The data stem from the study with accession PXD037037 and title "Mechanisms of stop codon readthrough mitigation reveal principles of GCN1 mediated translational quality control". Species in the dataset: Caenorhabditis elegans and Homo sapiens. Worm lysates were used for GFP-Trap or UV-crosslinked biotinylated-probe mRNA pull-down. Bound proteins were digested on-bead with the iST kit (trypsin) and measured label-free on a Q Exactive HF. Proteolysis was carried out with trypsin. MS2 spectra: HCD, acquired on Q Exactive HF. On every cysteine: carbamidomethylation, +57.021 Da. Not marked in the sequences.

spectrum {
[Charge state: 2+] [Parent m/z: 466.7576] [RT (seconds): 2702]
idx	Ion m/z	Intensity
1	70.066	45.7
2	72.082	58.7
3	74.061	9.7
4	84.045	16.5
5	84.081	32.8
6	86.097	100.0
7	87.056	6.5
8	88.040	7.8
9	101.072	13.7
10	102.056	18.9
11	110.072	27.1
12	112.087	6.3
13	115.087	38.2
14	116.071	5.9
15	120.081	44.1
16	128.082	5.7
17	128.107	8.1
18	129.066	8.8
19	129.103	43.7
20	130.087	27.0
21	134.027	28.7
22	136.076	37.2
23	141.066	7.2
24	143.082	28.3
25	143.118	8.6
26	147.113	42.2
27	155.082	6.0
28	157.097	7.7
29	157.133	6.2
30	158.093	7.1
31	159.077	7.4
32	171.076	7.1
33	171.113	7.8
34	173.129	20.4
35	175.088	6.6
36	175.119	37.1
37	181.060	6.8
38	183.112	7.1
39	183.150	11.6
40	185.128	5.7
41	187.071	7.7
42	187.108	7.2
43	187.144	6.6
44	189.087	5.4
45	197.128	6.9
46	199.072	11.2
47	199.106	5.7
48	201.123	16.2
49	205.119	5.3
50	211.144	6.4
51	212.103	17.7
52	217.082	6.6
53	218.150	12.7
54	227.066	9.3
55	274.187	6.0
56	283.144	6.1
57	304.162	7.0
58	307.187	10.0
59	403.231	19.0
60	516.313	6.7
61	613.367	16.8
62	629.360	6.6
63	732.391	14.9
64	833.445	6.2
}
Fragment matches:
72.082 → immonium V
74.061 → immonium T
84.045 → immonium E-H2O
86.097 → immonium L/I
102.056 → immonium E
112.087 → immonium R-NH3
158.093 → y1-NH3
173.129 → a2
175.119 → y1
183.112 → b2-H2O
201.123 → b2
274.187 → y2
403.231 → y3
732.391 → y6
833.445 → y7
Suggested sequence: VTSLEEVR [85%]
Theoretical neutral mass: 931.4975 Da
Error: +3.4 ppm
Explained intensity: 33%
Source protein: Copper homeostasis protein cutC homolog (cutc-1, P34630)
Taxon: Caenorhabditis elegans
Residues the ladder does not order: S3-E5